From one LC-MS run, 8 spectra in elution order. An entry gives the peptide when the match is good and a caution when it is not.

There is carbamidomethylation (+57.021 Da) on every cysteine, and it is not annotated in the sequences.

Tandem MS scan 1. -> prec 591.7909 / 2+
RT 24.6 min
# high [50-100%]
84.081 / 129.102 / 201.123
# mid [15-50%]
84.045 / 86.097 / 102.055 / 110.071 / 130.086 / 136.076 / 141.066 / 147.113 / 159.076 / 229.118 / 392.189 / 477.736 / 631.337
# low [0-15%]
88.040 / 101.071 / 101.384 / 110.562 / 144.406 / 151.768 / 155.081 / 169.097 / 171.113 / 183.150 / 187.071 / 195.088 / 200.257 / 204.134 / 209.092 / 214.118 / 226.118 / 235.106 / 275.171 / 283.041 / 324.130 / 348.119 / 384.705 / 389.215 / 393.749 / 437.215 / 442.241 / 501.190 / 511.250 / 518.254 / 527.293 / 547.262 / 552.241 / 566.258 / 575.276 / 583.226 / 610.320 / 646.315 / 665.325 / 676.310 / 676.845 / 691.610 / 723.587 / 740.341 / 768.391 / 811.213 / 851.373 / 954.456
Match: DIEGHIEGANK
Assignment confidence: almost certain, 99%
Error: -0.4 ppm | Backbone bonds with an ion: 7 of 10 | Protein's organism: Sparus aurata | Stretches of unproven order: D1-I2, E3-G4, A9-N10
Peak identities: {"E-18 immonium": 84.045, "K-17 immonium": 84.081, "L/I immonium": 86.097, "a1": 88.040, "E immonium": 102.055, "H immonium": 110.071, "y1-18": 129.102, "y1-17": 130.086, "y1": 147.113, "a2": 201.123, "b2": 229.118, "int EGH": 324.130, "y7^2": 384.705, "y4": 389.215, "int IEGH": 437.215, "y9^2": 477.736, "y5": 518.254, "b5": 552.241, "y6": 631.337, "b6": 665.325, "y7": 768.391, "b8": 851.373, "y9": 954.456}

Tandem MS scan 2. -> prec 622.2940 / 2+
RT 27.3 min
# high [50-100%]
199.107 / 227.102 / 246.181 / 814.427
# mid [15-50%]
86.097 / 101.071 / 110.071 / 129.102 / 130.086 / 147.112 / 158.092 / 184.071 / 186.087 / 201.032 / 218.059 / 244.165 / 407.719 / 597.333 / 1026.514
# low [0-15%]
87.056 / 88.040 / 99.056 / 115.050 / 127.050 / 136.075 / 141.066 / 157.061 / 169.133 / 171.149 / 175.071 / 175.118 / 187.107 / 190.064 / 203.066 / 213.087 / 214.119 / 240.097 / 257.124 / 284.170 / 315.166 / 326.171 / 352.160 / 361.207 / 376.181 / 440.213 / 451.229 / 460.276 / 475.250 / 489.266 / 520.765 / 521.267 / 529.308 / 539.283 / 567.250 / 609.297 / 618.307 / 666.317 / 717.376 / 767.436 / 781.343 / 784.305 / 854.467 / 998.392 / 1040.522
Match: GCGDSGIHVDVK
Assignment confidence: highly likely, 90%
Error: +5.8 ppm | Backbone bonds with an ion: 8 of 11 | Protein's organism: Sparus aurata | Stretches of unproven order: G1-C2, G3-D4, G6-I7
Peak identities: {"L/I immonium": 86.097, "D immonium": 88.040, "H immonium": 110.071, "y1-18": 129.102, "y1-17": 130.086, "y1": 147.112, "a2": 190.064, "b2": 218.059, "y2": 246.181, "int HVD": 352.160, "y3": 361.207, "int HVDV": 451.229, "y4": 460.276, "y5": 597.333, "y7": 767.436, "b8": 784.305, "y8": 854.467, "b10": 998.392, "y10": 1026.514}

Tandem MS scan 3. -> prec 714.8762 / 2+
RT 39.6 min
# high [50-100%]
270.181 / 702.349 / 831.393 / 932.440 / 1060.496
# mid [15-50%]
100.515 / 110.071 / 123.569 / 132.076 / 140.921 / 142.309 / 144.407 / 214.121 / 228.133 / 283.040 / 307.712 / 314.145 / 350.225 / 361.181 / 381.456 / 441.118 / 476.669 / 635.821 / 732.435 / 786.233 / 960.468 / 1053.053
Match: LGVVQTEGGQVEGR
Assignment confidence: highly likely, 90%
Error: +0.7 ppm | Backbone bonds with an ion: 6 of 13 | Protein's organism: Sparus aurata | Stretches of unproven order: L1-V3, G8-V11, E12-R14
Peak identities: {"int VQ": 228.133, "b3": 270.181, "y3": 361.181, "y7": 702.349, "y8": 831.393, "y9": 932.440, "y10": 1060.496}

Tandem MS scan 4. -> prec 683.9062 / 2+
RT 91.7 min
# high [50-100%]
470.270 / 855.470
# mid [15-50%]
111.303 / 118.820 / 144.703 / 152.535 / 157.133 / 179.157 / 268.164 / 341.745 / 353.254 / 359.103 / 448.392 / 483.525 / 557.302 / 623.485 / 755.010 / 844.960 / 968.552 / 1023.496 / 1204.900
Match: LATLLGLQSPPTR
Assignment confidence: highly likely, 90%
Error: -0.1 ppm | Backbone bonds with an ion: 4 of 12 | Protein's organism: Sparus aurata | Stretches of unproven order: L1-L4, G6-Q8, P10-R13
Peak identities: {"a2": 157.133, "b3-18": 268.164, "y4": 470.270, "y5": 557.302, "y8": 855.470, "y9": 968.552}

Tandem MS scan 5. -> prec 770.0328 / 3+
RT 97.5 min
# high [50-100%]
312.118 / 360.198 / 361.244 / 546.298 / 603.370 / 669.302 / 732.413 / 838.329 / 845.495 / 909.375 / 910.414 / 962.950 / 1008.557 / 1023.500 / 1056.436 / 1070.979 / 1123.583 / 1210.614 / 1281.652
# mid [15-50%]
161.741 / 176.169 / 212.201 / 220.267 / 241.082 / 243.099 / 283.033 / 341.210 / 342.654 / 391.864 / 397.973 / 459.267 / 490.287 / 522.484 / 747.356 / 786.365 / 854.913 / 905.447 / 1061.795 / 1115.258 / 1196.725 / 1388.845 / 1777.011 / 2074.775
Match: GEMTHLPEGSVFIYCQVGQR
Assignment confidence: highly likely, 90%
Error: -0.5 ppm | Backbone bonds with an ion: 6 of 19 | Protein's organism: Sparus aurata | Stretches of unproven order: G1-L6, P7-F12, C15-Q16, G18-R20
Peak identities: {"y3": 360.198, "y4": 459.267, "b6": 669.302, "y6": 747.356, "y7": 910.414, "y8": 1023.500}

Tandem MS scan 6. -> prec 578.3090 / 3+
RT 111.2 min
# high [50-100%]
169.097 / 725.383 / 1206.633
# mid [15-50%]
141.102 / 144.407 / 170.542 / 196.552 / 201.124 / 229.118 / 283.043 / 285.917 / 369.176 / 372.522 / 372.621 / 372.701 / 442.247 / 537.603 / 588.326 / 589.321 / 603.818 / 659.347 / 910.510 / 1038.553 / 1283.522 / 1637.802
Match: VDLAQPAEAIHNWIR
Assignment confidence: highly likely, 90%
Error: -0.3 ppm | Backbone bonds with an ion: 4 of 14 | Protein's organism: Sparus aurata | Stretches of unproven order: V1-Q5, P6-A7, E8-I10, N12-R15
Peak identities: {"int PAEA": 369.176, "y4": 588.326, "y10^2": 603.818, "y11-17^2": 659.347, "y5": 725.383, "y8": 1038.553, "y10": 1206.633}

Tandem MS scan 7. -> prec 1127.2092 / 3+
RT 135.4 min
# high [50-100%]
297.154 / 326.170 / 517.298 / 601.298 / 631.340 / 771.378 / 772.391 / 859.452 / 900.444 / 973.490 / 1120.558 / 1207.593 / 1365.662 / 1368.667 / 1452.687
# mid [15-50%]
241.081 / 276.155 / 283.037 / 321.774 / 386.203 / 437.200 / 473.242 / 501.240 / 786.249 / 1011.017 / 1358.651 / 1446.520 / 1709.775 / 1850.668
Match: GLEPIDFQPQAGFAAQGAESGTSFNDINLQEK
Assignment confidence: highly likely, 90%
Error: +1.6 ppm | Backbone bonds with an ion: 12 of 31 | Protein's organism: Sparus aurata | Stretches of unproven order: G1-F7, P9-Q16, G17-E19, G21-T22, D26-I27, L29-Q30, E31-K32
Peak identities: {"y2": 276.155, "int PQA": 297.154, "int PID": 326.170, "y3-18": 386.203, "y4": 517.298, "int PIDFQ": 601.298, "y5": 631.340, "b7": 772.391, "y7": 859.452, "b8": 900.444, "y8": 973.490, "y9": 1120.558, "y10": 1207.593, "y12": 1365.662, "y13": 1452.687, "y16": 1709.775}

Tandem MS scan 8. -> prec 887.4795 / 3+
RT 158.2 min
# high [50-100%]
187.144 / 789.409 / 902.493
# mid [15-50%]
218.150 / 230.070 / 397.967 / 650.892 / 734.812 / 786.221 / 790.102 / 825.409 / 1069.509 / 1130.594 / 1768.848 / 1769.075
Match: TLSEETVVSVLSTLAEVLGNSLEAAK
Assignment confidence: about even, 60%
Peak identities: {"a2": 187.144, "y2": 218.150, "y8": 789.409, "y9": 902.493, "y11": 1130.594}

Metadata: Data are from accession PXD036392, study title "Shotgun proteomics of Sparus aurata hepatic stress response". Derived from Sparus aurata. Sample details: material: liver; trial: net handling; time: 45 days. Enzyme: trypsin. Instrument used: Q Exactive.